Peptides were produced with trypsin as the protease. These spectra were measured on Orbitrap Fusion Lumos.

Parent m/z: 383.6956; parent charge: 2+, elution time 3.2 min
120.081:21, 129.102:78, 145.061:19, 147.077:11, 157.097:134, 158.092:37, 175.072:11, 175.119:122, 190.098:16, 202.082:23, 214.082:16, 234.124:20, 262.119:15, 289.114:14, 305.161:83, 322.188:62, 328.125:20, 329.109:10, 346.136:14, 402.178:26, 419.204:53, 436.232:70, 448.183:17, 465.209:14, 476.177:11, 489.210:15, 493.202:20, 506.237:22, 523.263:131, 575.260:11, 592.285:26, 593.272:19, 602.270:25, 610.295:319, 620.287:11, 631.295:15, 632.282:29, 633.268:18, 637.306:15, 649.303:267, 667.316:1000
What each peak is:
  175.119 y1
  322.188 y2
  436.232 y3
  523.263 y4
  610.295 y5
  667.316 y6
  157.097 b2
  158.092 y1-17
  305.161 y2-17
  419.204 y3-17
  506.237 y4-17
  592.285 y5-18
  593.272 y5-17
  649.303 y6-18
  129.102 a2
  145.061 internal GS
  147.077 internal SS-28
  175.072 internal SS
  202.082 internal SN
  234.124 internal NF-28
  262.119 internal NF
  289.114 internal SSN
  346.136 internal GSSN
  120.081 immonium F
Proposed sequence: VGSSNFR (prob. 0.99)
Modified residues: none
Molecular formula: C32H51N11O11
Calculated monoisotopic mass: 765.3770 Da
Precursor mass error: -0.4 ppm
Explained intensity: 90%
Cleavages seen: 6 of 6
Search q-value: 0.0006